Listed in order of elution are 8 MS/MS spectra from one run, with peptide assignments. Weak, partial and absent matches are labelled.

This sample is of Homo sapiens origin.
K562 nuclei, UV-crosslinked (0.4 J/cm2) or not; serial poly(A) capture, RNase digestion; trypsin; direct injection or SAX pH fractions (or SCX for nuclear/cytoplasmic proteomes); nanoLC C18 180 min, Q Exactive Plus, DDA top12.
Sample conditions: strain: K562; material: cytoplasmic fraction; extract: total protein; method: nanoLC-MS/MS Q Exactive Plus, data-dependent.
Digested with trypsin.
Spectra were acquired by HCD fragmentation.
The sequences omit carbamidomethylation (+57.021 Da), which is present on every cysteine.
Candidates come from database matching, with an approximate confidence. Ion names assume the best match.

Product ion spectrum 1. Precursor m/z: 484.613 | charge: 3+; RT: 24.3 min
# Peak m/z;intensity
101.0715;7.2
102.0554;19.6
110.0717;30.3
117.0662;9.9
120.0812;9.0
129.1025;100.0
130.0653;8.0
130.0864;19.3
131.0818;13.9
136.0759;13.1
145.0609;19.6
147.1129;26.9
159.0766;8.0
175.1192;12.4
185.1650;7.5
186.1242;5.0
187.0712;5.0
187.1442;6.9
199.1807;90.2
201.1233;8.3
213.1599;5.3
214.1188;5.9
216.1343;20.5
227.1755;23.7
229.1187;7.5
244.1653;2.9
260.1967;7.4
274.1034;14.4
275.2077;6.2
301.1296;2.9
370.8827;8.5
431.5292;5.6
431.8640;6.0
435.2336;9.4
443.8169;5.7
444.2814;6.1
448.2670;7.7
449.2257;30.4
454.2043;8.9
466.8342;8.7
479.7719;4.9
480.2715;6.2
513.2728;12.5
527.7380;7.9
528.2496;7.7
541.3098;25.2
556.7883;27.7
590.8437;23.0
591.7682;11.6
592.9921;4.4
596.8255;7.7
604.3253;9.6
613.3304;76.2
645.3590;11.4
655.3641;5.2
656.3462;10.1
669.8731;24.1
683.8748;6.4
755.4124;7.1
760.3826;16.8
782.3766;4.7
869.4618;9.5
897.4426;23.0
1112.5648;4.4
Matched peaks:
- y1 +K, 147.1129
- y2 +I, 260.1967
- y4 +PS, 444.2814
- y7 +GGS, 645.3590
- y8 +D, 760.3826
- y9 +H, 897.4426
- y9++, 449.2257
- y10++ +K, 513.2728
- y11 +S, 1112.5648
- y11++, 556.7883
- y12++ +I, 613.3304
- y13++ +I, 669.8731
- b2 +II, 227.1755
- b12++, 596.8255
- y1-H2O, 129.1025
- y1-NH3, 130.0864
- y12-H2O++, 604.3253
- a2, 199.1807
- internal GS-CO, 117.0662
- internal GS, 145.0609
- internal IS, 201.1233
- internal SK, 216.1343
- Imm-H, 110.0717
Candidate: IIISKHDGGSPSIK (firm)
Calculated monoisotopic mass: 1450.8144 Da; Cleavages seen: 10 of 13; Protein match: Mediator of RNA polymerase II transcription subunit 1 (MED1, Q15648); Position in protein: 1392-1405; Species: Homo sapiens; Measured neutral mass: 1450.817 Da; Order not fixed by the main ion series: G8-S10, P11-S12

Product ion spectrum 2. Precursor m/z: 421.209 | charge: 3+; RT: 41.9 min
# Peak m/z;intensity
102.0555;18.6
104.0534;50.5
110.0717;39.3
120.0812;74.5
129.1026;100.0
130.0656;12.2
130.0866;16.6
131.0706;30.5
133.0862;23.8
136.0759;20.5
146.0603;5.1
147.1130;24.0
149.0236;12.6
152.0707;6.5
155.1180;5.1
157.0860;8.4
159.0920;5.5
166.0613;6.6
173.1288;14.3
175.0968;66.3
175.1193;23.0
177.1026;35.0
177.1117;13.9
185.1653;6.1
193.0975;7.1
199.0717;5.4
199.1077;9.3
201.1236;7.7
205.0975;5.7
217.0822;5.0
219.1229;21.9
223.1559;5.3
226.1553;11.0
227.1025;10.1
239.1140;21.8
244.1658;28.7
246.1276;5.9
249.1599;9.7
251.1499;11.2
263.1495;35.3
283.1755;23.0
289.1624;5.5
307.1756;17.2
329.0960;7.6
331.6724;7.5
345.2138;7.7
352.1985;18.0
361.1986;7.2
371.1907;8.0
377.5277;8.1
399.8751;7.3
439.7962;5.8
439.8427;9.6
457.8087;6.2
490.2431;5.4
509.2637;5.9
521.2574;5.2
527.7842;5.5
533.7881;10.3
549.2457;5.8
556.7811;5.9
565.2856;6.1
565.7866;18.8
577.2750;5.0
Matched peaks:
- y1 +K, 147.1130
- y2 +P, 244.1658
- y3 +T, 345.2138
- y9++, 565.7866
- y9+++, 377.5277
- y1-H2O, 129.1026
- y1-NH3, 130.0866
- y2-H2O, 226.1553
- y9-CH4SO++, 533.7881
- y9-H2O++, 556.7811
- b9-H2O++, 549.2457
- parent-CH4SO+++, 399.8751
- Imm-E, 102.0555
- Imm-M, 104.0534
- Imm-H, 110.0717
- Imm-F, 120.0812
Candidate: MPEM(ox)HFKTPK (fair); or M(ox)PEMHFKTPK (speculative)
These differ only in where the modification sits.
Protein match: Neuroblast differentiation-associated protein AHNAK (AHNAK, Q09666); Species: Homo sapiens; Measured neutral mass: 1260.605 Da

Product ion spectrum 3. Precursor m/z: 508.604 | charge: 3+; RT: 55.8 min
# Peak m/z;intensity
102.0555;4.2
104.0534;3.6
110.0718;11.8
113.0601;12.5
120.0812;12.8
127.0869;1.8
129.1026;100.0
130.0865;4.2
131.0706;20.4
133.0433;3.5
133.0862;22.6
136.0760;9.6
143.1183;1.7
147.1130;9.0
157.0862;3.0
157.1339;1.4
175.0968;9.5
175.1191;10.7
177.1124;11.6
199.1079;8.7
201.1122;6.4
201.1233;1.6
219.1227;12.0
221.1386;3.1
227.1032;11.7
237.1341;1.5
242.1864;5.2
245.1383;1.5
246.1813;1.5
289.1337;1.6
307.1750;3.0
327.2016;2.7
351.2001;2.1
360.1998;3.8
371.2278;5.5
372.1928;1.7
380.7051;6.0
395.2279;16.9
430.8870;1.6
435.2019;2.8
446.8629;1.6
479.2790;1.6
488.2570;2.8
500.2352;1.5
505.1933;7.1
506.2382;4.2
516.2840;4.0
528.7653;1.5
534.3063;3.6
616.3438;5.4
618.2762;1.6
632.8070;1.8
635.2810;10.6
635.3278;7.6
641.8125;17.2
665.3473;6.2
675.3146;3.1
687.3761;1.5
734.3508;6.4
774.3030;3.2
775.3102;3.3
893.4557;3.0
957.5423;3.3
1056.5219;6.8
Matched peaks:
- y1 +K, 147.1130
- y2 +V, 246.1813
- y4 +CK, 534.3063
- y5 +M, 665.3473
- y7 +DI, 893.4557
- y8 +Y, 1056.5219
- y8++, 528.7653
- y10++ +PE, 641.8125
- b2 +LK, 242.1864
- y1-H2O, 129.1026
- y1-NH3, 130.0865
- y10-H2O++, 632.8070
- Imm-E, 102.0555
- Imm-M, 104.0534
- Imm-C(cam), 133.0433
- Imm-Y, 136.0760
Candidate: LKPEYDIMCKVK (firm)
Calculated monoisotopic mass: 1522.7888 Da; Cleavages seen: 7 of 11; Protein match: Obg-like ATPase 1 (OLA1, Q9NTK5); Position in protein: 179-190; Species: Homo sapiens; Measured neutral mass: 1522.790 Da; Order not fixed by the main ion series: L1-K2, P3-E4, D6-I7, C9-K10

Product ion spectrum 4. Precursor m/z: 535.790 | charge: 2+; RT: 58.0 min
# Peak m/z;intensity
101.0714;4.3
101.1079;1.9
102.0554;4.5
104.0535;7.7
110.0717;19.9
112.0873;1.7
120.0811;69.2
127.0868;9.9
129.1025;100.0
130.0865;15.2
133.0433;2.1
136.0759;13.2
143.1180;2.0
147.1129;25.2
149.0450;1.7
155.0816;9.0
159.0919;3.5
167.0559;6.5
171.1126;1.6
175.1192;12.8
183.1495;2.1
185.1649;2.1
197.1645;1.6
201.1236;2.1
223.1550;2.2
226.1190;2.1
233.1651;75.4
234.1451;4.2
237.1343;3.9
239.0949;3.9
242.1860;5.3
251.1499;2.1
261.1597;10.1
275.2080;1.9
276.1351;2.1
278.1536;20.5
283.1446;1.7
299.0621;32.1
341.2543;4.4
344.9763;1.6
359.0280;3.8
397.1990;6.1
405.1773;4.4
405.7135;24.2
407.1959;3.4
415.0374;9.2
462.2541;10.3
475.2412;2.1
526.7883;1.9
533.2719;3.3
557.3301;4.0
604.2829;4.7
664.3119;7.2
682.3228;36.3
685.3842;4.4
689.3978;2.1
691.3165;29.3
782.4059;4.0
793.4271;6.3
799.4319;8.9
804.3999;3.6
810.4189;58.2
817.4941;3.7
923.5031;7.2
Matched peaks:
- y1 +K, 147.1129
- y2 +M, 278.1536
- y3 +E, 407.1959
- y5 +FQ, 682.3228
- y6 +K, 810.4189
- y6++, 405.7135
- y7 +I, 923.5031
- y7++, 462.2541
- b2 +FI, 261.1597
- b6, 793.4271
- y1-H2O, 129.1025
- y1-NH3, 130.0865
- y5-H2O, 664.3119
- y6-NH3++, 397.1990
- a2, 233.1651
- parent-H2O++, 526.7883
- internal IK, 242.1860
- internal FQ, 276.1351
- internal FQE, 405.1773
- internal KFQE, 533.2719
- Imm-Q, 101.0714
- Imm-K, 101.1079
- Imm-E, 102.0554
- Imm-M, 104.0535
- Imm-F, 120.0811
Candidate: FIKFQEMK (firm)
Calculated monoisotopic mass: 1069.5630 Da; Cleavages seen: 6 of 7; Protein match: DNA replication licensing factor MCM7 (MCM7, P33993); Position in protein: 229-236; Species: Homo sapiens; Measured neutral mass: 1069.565 Da; Order not fixed by the main ion series: F4-Q5

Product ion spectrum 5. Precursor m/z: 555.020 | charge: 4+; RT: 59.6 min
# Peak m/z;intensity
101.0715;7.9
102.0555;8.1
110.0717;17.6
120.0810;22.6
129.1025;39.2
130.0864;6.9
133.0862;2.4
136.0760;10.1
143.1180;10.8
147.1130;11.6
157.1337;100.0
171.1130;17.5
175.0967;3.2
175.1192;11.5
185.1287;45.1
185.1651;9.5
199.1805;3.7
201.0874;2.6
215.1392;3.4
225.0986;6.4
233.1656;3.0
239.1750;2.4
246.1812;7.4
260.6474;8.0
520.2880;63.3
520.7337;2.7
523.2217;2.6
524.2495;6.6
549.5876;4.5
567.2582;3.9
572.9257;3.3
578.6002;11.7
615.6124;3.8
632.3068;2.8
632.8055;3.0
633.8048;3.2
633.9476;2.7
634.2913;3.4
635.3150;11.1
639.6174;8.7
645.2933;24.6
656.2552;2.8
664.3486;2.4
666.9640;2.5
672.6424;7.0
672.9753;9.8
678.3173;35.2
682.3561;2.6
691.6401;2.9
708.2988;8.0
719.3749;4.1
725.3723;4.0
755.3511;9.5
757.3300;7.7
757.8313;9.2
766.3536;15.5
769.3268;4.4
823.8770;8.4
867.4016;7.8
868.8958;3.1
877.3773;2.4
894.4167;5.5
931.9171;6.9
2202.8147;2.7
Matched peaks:
- y1 +R, 175.1192
- y4 +PFT, 520.2880
- y4++, 260.6474
- y5 +D, 635.3150
- y6 +M, 766.3536
- y7 +Q, 894.4167
- y10++ +KNQ, 632.8055
- y12++ +NM, 755.3511
- y13++ +H, 823.8770
- y13+++, 549.5876
- y14++ +S, 867.4016
- y14+++, 578.6002
- y15++ +E, 931.9171
- y16+++ +A, 645.2933
- y17+++ +V, 678.3173
- b2 +AL, 185.1287
- a2, 157.1337
- internal VA-CO, 143.1180
- internal VA, 171.1130
- internal AE, 201.0874
- internal SH, 225.0986
- Imm-Q, 101.0715
- Imm-E, 102.0555
- Imm-H, 110.0717
- Imm-F, 120.0810
Candidate: ALVAESHNMKNQQMDPFTR (firm)
Calculated monoisotopic mass: 2216.0467 Da; Cleavages seen: 12 of 18; Protein match: RNA polymerase-associated protein RTF1 homolog (RTF1, Q92541); Position in protein: 578-596; Species: Homo sapiens; Measured neutral mass: 2216.051 Da; Order not fixed by the main ion series: A1-L2, N8-M9, K10-Q12, P16-T18

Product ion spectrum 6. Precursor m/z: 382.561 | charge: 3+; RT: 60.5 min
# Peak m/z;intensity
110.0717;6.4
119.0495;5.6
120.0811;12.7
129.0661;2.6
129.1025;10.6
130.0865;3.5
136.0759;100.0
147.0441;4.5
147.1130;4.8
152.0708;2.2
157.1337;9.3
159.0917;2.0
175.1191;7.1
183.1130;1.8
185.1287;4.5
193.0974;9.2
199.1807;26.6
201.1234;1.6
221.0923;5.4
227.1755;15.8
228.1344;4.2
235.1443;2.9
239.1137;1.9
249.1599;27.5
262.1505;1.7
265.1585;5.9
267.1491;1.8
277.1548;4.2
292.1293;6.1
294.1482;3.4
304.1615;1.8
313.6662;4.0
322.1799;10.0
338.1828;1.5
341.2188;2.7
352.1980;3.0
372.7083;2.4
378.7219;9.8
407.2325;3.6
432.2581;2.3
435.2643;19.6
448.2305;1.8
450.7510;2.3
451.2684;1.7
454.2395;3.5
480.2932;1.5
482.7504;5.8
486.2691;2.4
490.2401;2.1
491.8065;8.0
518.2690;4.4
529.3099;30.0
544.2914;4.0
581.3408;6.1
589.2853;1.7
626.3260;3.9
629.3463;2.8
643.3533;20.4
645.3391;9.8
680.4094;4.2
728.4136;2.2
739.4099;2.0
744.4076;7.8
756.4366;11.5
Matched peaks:
- y1 +R, 175.1191
- y2 +E, 304.1615
- y3 +K, 432.2581
- y4 +P, 529.3099
- y4++, 265.1585
- y5 +N, 643.3533
- y5++, 322.1799
- y6 +L, 756.4366
- y6++, 378.7219
- y7++ +L, 435.2643
- y8++ +L, 491.8065
- b2 +YL, 277.1548
- y5-NH3, 626.3260
- y5-NH3++, 313.6662
- y6-NH3, 739.4099
- a2, 249.1599
- internal LL-CO, 199.1807
- internal LL, 227.1755
- internal LN, 228.1344
- internal LLN, 341.2188
- Imm-Y, 136.0759
Candidate: YLLLNPKER (firm)
Calculated monoisotopic mass: 1144.6604 Da; Cleavages seen: 8 of 8; Protein match: Transcription elongation regulator 1 (TCERG1, O14776); Position in protein: 694-702; Species: Homo sapiens; Measured neutral mass: 1144.661 Da; Order not fixed by the main ion series: none

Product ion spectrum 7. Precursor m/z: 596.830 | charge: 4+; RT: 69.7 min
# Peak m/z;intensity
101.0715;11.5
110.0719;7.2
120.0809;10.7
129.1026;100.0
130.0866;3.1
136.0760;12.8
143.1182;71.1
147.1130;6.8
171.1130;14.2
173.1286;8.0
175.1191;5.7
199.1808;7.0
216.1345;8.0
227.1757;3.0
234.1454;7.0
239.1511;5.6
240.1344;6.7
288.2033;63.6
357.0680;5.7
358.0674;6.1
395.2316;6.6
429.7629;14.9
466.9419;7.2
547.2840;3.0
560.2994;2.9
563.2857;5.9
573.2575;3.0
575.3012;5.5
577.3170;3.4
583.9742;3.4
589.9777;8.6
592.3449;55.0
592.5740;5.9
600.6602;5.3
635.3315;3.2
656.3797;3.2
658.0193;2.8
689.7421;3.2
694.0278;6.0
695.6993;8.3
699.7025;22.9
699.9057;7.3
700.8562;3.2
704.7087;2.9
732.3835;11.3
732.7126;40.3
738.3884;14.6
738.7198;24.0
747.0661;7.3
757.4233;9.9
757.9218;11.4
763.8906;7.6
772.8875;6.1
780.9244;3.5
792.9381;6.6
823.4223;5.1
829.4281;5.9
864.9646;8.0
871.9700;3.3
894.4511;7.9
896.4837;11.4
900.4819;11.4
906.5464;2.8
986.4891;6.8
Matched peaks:
- y1 +R, 175.1191
- y2 +L, 288.2033
- y7++, 429.7629
- y10++ +PID, 592.3449
- y10+++, 395.2316
- y12++ +SK, 699.9057
- y12+++, 466.9419
- y13++ +D, 757.4233
- y14++ +A, 792.9381
- y16++ +GS, 864.9646
- y17++ +A, 900.4819
- y17+++, 600.6602
- b6, 656.3797
- b10, 986.4891
- b15++, 763.8906
- b20+++, 699.7025
- b2-H2O, 239.1511
- b2-NH3, 240.1344
- b2-H2O++, 120.0809
- parent-NH3++++, 592.5740
- Imm-Q, 101.0715
- y13++ isotope, 757.9218
Candidate: KQQSIAGSADSKPIDVSRLDLR (good)
Calculated monoisotopic mass: 2383.2819 Da; Cleavages seen: 9 of 21; Protein match: Aminoacyl tRNA synthase complex-interacting multifunctional protein 1 (AIMP1, Q12904); Position in protein: 137-158; Species: Homo sapiens; Measured neutral mass: 2383.291 Da; Order not fixed by the main ion series: K1-I5, G7-S8, S11-K12, P13-D15, V16-D20

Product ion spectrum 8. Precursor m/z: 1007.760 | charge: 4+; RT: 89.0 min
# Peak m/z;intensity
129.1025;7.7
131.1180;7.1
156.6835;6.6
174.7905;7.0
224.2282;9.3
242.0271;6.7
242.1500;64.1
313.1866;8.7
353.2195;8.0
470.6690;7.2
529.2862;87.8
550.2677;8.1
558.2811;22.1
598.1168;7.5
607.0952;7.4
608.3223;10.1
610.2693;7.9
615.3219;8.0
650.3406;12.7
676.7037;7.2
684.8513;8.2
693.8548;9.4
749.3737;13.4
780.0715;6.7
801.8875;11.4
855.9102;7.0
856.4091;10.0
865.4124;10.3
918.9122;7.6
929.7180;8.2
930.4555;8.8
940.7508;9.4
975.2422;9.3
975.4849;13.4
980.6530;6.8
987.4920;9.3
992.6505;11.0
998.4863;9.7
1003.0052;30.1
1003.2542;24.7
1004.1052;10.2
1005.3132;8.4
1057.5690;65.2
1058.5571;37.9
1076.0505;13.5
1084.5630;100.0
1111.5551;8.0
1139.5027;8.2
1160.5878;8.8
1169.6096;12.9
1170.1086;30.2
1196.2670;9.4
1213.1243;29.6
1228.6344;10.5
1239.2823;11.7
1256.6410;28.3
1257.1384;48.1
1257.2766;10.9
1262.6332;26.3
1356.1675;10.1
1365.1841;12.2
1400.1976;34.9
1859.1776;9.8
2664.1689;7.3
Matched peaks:
- y9, 1057.5690
- y9++, 529.2862
- y11++ +GT, 608.3223
- y19++, 1084.5630
- y21++ +GI, 1169.6096
- y21+++, 780.0715
- y22++ +S, 1213.1243
- y23++ +S, 1256.6410
- y26++ +ASE, 1400.1976
- y35+++, 1262.6332
- b2 +IQ, 242.1500
- b3 +A, 313.1866
- b9, 987.4920
- b10++ +Q, 558.2811
- b11 +I, 1228.6344
- b12++ +A, 650.3406
- b13++ +S, 693.8548
- b15++ +ES, 801.8875
- b18++ +SGI, 930.4555
- b25++, 1356.1675
- y19-NH3++, 1076.0505
- b8-H2O, 856.4091
- b13-H2O++, 684.8513
- b14-H2O++, 749.3737
- b17-NH3++, 865.4124
- parent-H2O++++, 1003.0052
- parent-NH3++++, 1003.2542
- y21++ isotope, 1170.1086
- y23++ isotope, 1257.1384
Candidate: IQAESGCKIQIASESSGIPERPCVLTGTPESIEQAKR picked at isotope +1 (good)
Calculated monoisotopic mass: 4026.0150 Da; Cleavages seen: 14 of 36; Protein match: Far upstream element-binding protein 3 (FUBP3, Q96I24); Position in protein: 103-139; Species: Homo sapiens; Measured neutral mass: 4027.011 Da (M+1 peak); Order not fixed by the main ion series: I1-Q2, E4-I9, G17-I18, P19-L25, G27-T28, P29-R37